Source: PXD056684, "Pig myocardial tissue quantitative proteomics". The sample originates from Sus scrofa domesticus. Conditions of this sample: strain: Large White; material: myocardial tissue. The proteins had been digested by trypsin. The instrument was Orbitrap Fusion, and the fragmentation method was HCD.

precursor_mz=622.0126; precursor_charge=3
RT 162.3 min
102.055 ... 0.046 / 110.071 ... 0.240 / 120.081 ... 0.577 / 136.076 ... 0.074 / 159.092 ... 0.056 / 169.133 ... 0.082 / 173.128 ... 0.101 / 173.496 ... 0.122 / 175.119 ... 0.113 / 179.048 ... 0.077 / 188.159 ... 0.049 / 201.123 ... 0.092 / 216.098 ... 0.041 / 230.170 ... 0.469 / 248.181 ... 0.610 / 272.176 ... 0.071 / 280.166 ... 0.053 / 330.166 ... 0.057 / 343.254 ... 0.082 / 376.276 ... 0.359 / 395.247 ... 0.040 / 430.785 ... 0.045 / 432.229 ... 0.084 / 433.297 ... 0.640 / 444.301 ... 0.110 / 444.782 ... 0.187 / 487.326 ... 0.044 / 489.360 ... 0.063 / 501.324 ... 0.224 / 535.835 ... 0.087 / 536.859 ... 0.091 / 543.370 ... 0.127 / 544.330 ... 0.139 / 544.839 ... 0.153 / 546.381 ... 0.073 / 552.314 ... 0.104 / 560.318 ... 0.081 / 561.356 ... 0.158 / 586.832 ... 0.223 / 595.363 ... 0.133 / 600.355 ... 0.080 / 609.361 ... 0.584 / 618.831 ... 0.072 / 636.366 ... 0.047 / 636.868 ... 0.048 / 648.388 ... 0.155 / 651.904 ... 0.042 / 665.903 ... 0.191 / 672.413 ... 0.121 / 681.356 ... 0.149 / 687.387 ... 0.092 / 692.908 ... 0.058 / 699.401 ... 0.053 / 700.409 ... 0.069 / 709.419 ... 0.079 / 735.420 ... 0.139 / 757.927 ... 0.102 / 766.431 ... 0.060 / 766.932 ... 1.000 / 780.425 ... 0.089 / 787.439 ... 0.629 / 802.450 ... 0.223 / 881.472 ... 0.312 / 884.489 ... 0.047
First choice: (tmt)-LTVEDPVTVEYITR - very high
PTMs: a TMT 6/10/11-plex tag on the N-terminus | Calculated mass: 1863.0192 Da | Matched intensity: 23% | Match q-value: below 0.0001 | Precursor neutral mass: 1863.016 Da | Residues the ladder does not order: Y11-T13
Ions assigned:
y1	175.119
y4	552.314
y5	681.356
y6	780.425
y7	881.472
b1	343.254
b2	444.301
b3	543.370
b4	672.413
b5	787.439
b6	884.489
imm E	102.055
imm Y	136.076
whole tag	230.170